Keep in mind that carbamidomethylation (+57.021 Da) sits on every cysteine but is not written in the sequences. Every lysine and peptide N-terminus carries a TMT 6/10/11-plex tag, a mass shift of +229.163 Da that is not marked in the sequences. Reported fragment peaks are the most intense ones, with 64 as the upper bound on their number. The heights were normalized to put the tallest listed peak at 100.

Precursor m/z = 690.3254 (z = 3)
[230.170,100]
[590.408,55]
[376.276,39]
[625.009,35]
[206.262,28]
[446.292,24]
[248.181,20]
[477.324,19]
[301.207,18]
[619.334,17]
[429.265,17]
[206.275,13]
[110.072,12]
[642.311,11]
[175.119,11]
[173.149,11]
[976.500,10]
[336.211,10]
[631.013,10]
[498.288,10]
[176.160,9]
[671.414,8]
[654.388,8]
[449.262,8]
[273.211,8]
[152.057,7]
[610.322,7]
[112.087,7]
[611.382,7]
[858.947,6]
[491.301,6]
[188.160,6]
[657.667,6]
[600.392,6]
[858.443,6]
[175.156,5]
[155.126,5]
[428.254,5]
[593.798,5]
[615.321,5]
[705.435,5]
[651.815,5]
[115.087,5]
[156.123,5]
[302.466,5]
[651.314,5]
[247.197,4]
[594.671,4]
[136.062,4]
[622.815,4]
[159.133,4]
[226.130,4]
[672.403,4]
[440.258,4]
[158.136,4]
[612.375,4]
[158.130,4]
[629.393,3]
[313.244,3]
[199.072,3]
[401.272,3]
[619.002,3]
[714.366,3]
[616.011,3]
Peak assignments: y1+ +K = 376.28; y2+ +T = 477.32; y3+ +I = 590.41; y4+ +D = 705.44; b1+ +A = 301.21; b2+ +Q = 429.27; y6-H2O+ = 976.50; y8-H3PO4++ = 610.32; b3-H3PO4+ = 498.29; b4-H3PO4+ = 654.39; a1+ = 273.21; a2+ = 401.27; precursor-H3PO4+++ = 657.67; immonium R-NH3 = 112.09; cleaved tag = 230.17
First choice: AQS[Phospho]RS[Phospho]RECDITK (confidence 95%)
Modified residues: phosphorylation on S3 and phosphorylation on S5
Precursor mass error: -1.7 ppm
Matched intensity: 45%
Bonds covered: 6 of 11
Taxon: Homo sapiens
Observed mass: 2067.954 Da
Order not fixed by the main ion series: S3-C8

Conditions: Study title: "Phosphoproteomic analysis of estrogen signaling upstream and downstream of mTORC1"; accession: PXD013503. Sample origin: Homo sapiens. The instrument used was Q Exactive.